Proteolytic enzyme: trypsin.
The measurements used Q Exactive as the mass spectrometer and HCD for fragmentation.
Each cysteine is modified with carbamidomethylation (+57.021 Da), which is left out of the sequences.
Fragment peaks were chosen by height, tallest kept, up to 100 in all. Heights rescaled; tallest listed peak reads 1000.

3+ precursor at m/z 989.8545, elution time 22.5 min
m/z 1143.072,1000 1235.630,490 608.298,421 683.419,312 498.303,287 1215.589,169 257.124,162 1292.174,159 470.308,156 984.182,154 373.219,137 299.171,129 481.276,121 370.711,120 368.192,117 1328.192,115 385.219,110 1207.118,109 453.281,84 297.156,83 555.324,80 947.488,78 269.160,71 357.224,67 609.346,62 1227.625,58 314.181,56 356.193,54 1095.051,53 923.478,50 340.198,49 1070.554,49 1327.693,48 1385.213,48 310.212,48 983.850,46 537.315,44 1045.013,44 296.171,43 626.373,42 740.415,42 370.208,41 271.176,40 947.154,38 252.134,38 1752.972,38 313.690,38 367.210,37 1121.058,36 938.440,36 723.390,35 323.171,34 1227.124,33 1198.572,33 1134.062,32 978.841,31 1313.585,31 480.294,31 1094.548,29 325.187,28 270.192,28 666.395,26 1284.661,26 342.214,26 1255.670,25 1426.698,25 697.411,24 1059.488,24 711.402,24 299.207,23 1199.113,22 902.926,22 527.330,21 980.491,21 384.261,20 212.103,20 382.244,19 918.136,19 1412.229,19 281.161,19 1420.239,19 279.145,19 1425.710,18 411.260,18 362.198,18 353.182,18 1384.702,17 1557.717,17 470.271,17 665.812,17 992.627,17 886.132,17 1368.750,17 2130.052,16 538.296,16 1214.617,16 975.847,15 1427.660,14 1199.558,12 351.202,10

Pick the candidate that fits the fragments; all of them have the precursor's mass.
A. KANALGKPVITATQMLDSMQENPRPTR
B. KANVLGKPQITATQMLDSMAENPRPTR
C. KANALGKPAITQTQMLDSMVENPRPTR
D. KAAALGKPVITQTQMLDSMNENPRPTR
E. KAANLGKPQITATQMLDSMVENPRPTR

Answer: A

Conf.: 0.99
Peak identities:
ion	m/z
y3	373.219
y5	626.373
y5++	313.690
y6	740.415
y6++	370.711
y10	1215.589
y10++	608.298
y11++	665.812
y18++	1045.013
y19++	1094.548
y20++	1143.072
y21++	1207.118
y22++	1235.630
y23++	1292.174
y24++	1327.693
y25++	1384.702
y25+++	923.478
y26++	1420.239
y26+++	947.154
b3	314.181
b4	385.219
b5	498.303
b6	555.324
b7	683.419
b7++	342.214
b10	992.627
b14++	697.411
b17	1752.972
y3-NH3	356.193
y5-NH3	609.346
y6-NH3	723.390
y6-NH3++	362.198
y8-NH3	980.491
y10-NH3	1198.572
y11-NH3	1313.585
y13-NH3	1557.717
y20-H2O++	1134.062
y22-NH3++	1227.124
b3-H2O	296.171
b3-NH3	297.156
b4-H2O	367.210
b4-NH3	368.192
b5-H2O	480.294
b5-NH3	481.276
b6-H2O	537.315
b6-NH3	538.296
b6-H2O++	269.160
b7-NH3	666.395
a4	357.224
a5	470.308
a6	527.330
precursor-H2O+++	983.850
precursor-NH3+++	984.182
internal-NP	212.103
internal-ANA	257.124
internal-NAL	299.171
internal-LGK	299.207
internal-PVI	310.212
internal-ANAL	370.208
internal-GKPV	382.244
internal-PVIT	411.260
y26+++ isotope	947.488
y19++ isotope	1095.051
y22-NH3++ isotope	1227.625
y24++ isotope	1328.192
y25++ isotope	1385.213